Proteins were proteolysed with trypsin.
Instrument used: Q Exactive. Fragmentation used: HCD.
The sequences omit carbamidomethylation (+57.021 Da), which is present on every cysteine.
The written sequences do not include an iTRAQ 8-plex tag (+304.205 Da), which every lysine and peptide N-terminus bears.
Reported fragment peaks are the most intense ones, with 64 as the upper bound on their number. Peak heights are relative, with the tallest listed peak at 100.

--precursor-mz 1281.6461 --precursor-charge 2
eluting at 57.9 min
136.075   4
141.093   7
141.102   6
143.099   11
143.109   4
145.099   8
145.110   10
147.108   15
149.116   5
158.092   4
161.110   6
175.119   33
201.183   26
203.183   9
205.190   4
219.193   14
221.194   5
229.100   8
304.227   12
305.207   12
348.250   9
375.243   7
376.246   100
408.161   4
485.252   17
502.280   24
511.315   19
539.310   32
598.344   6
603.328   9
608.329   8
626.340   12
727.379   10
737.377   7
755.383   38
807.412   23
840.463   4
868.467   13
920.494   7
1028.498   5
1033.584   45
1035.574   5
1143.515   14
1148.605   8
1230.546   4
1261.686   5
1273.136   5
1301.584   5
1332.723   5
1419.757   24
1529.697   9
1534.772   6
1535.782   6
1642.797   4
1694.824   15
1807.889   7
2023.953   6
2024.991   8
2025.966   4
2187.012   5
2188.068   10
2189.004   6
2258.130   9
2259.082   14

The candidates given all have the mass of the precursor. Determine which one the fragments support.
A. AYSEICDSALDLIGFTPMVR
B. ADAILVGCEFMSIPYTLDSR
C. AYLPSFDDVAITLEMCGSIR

A
Count the b and y ions that match: 26 for A, 3 for B and 6 for C.

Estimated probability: 0.99
Peak annotations: 376.246 b1 | 1033.584 y9 | 755.383 b4 | 175.119 y1 | 539.310 b2 | 1419.757 y13 | 502.280 y4 | 807.412 y7 | 511.315 a2 | 485.252 y4-NH3 | 1694.824 y15 | 1143.515 b7 | 868.467 b5 | 626.340 b3 | 1529.697 b11 | 348.250 a1 | 603.328 y5 | 608.329 b3-H2O | 229.100 internal PM | 1148.605 y10 | 737.377 b4-H2O | 920.494 y8 | 1807.889 y16 | 1535.782 y14 isotope | 2023.953 y18 | 1534.772 y14 | 598.344 a3 | 1028.498 b6 | 1273.136 prec-NH3(2+) | 1332.723 y12 | 1261.686 y11 | 2187.012 y19 | 1301.584 b9 | 1230.546 b8 | 158.092 y1-NH3 | 136.075 immonium Y | 1642.797 b12